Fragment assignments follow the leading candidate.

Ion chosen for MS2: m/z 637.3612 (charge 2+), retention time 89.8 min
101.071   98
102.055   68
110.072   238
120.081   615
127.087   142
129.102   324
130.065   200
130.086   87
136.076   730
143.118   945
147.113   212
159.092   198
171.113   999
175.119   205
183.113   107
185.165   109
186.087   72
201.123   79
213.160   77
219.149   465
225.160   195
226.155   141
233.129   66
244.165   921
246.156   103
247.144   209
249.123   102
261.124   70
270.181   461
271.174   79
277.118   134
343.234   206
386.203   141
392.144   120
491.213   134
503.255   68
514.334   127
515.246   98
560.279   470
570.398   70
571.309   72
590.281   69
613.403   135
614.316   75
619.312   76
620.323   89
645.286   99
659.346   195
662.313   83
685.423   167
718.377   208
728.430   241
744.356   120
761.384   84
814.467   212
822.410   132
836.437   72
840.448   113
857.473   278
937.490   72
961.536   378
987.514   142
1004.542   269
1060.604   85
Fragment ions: b2 = 171.113 | a2 = 143.118 | y2 = 244.165 | immonium F = 120.081 | int VF-28 = 219.149 | b3 = 270.181 | y1-18 = 129.102 | y7 = 857.473 | y8 = 1004.542 | y6 = 728.430 | y1 = 147.113 | int VF = 247.144 | y3 = 343.234 | y8-17 = 987.514 | y2-18 = 226.155 | int DVK(carb) = 386.203 | y5 = 613.403 | int VFED = 491.213 | int FE = 277.118 | y4 = 514.334 | int FED = 392.144 | y7-17 = 840.448 | int IV-28 = 185.165 | int FE-28 = 249.123 | int EDVK(carb) = 515.246 | y1-17 = 130.086 | int VK(carb) = 271.174 | int IV = 213.160 | immonium E = 102.055
Shortlist:
1) GIVFEDVK(carb)VPK 90%
Share of listed intensity explained: 60% | Bonds covered: 9 of 10 | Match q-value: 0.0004 | Organism: Homo sapiens

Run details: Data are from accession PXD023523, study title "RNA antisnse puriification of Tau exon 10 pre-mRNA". Biological source: Homo sapiens. UV crosslinking (600 mJ/cm2), lysis, biotinylated 90-mer DNA probe capture of target RNA on streptavidin beads, tryptic digestion; nanoLC C18 120 min gradient on Q Exactive HF, top-20 DDA; Proteome Discoverer 2.2. Conditions of this sample: strain: SH-SY5Y; material: cells; genotype: stably expressing Tau minigene; treatment: Tau minigene pre-mRNA probe pull-down; extract: RNA antisense purification after UV crosslinking. The peptides come from proteins digested with trypsin. Peptides were fragmented with HCD and the spectra were recorded on Q Exactive HF.